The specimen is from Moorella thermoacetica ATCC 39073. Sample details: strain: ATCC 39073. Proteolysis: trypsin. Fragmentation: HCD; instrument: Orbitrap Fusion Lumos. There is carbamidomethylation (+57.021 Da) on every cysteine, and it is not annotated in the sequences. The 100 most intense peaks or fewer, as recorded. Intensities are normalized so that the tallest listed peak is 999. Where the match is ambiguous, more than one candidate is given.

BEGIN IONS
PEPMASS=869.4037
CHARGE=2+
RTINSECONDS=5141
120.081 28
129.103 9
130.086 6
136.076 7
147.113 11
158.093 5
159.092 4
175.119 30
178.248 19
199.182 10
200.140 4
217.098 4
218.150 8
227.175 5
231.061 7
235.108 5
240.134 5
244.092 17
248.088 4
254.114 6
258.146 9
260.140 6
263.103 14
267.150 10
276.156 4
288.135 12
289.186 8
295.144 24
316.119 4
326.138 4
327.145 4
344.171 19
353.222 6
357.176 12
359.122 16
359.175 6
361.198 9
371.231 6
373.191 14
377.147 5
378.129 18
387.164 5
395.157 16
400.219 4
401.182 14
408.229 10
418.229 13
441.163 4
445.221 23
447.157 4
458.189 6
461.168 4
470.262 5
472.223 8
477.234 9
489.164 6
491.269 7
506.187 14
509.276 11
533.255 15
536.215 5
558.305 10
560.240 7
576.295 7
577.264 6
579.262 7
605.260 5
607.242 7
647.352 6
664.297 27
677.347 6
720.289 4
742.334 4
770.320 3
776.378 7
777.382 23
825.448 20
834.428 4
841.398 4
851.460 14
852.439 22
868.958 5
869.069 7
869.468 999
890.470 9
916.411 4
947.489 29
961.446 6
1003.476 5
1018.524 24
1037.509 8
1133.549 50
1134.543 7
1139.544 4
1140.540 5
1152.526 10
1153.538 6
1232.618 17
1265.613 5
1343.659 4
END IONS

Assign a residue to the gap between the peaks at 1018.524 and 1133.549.
Gap of 115.025 observed, consistent with residue mass 115.027 for aspartate (D).

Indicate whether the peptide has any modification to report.
No, there is none to report.

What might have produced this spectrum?
- FDDQVDAGLIMDEAAK - 99%

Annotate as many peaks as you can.
y1 = 147.113, y2 = 218.150, y3 = 289.186, y4 = 418.229, y5 = 533.255, y6 = 664.297, y7 = 777.382, y8 = 890.470, y9 = 947.489, y10 = 1018.524, y11 = 1133.549, y12 = 1232.618, b2 = 263.103, b3 = 378.129, b4 = 506.187, b5 = 605.260, b6 = 720.289, y1-H2O = 129.103, y1-NH3 = 130.086, y2-H2O = 200.140, y4-H2O = 400.219, y13-NH3 = 1343.659, b4-NH3 = 489.164, a2 = 235.108, a5 = 577.264, int(DAG) = 244.092, int(DAGL) = 357.176, int(DDQ) = 359.122, int(MDEA) = 447.157, int(DDQV) = 458.189, immonium F = 120.081, y11 iso1 = 1134.543

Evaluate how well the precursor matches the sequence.
Error +0.1 ppm vs. calculated m/z 869.4036.

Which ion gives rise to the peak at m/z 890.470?
m/z 890.470 represents y8, namely the last 8 residues (LIMDEAAK), charge 1+.

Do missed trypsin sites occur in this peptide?
It has none.